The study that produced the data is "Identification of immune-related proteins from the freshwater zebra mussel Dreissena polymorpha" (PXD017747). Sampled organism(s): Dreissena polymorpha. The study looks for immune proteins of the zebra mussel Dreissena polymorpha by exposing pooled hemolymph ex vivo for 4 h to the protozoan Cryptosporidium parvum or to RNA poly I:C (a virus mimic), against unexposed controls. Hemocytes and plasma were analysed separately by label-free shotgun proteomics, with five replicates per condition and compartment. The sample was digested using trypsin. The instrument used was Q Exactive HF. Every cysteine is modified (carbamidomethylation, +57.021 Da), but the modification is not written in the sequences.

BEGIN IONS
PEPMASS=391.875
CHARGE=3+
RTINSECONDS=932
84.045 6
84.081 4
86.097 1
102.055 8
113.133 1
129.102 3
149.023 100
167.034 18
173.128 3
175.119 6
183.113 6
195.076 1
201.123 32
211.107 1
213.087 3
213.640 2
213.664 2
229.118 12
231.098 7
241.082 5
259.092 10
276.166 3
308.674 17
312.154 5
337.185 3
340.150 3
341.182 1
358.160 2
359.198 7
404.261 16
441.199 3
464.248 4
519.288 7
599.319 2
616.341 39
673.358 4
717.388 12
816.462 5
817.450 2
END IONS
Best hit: VEEVTPDKTR, 0.99
PTMs: none | Calculated mass: 1172.6037 Da | Explained intensity: 58% | Species: Dreissena polymorpha | Precursor neutral mass: 1172.603 Da | Stretches of unproven order: V1-E2
Fragment annotation: 84.05: imm(E-H2O) | 84.08: imm(K-NH3) | 102.06: imm(E) | 175.12: y1 | 201.12: a2 | 211.11: b2-H2O | 213.09: PD internal | 229.12: b2 | 231.10: EE-CO internal | 241.08: EE-H2O internal | 259.09: EE internal | 276.17: y2 | 308.67: y5^2+ | 340.15: b3-H2O | 341.18: PDK internal | 358.16: b3 | 359.20: y6^2+ | 404.26: y3 | 464.25: y8-H2O^2+ | 519.29: y4 | 599.32: y5-NH3 | 616.34: y5 | 717.39: y6 | 816.46: y7